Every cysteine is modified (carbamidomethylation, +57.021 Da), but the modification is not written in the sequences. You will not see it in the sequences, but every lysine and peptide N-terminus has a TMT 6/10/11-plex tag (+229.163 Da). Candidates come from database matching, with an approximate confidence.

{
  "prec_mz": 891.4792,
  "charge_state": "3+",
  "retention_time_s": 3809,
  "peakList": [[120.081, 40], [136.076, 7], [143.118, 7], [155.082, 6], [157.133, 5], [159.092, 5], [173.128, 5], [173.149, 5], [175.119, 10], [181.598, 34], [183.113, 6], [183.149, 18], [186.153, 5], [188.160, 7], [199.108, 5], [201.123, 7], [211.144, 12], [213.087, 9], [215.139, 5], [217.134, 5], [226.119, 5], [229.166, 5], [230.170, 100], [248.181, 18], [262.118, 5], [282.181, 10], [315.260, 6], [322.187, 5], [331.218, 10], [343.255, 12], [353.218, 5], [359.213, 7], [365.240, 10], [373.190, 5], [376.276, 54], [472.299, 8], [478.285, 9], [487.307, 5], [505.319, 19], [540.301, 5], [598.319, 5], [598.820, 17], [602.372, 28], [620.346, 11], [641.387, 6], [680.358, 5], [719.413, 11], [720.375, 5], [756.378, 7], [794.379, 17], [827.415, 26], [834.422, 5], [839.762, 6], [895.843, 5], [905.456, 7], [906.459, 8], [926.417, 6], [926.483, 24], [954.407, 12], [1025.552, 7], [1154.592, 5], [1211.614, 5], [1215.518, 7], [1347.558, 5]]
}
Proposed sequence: YFSEAVVEGLASDGGLFVPEK
Confidence: very strong, 99%
Modifications: only the fixed ones; Theoretical neutral mass: 2671.4151 Da; Mass error: +0.3 ppm; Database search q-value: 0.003; Neutral mass: 2671.416 Da
Assigned peaks:
m/z 120.081: imm. F
m/z 136.076: imm. Y
m/z 230.170: whole tag
m/z 365.240: a1
m/z 376.276: y1
m/z 472.299: y6-H2O(2+)
m/z 487.307: y2-H2O
m/z 505.319: y2
m/z 540.301: b2
m/z 602.372: y3
m/z 756.378: b4
m/z 827.415: b5
m/z 926.483: b6
m/z 1025.552: b7
m/z 1154.592: b8
m/z 1211.614: b9

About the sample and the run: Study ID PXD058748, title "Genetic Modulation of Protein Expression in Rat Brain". Material from Rattus norvegicus was analysed. Sample conditions: material: whole brain. The protease here was trypsin. Instrument and fragmentation method: Orbitrap Fusion, HCD.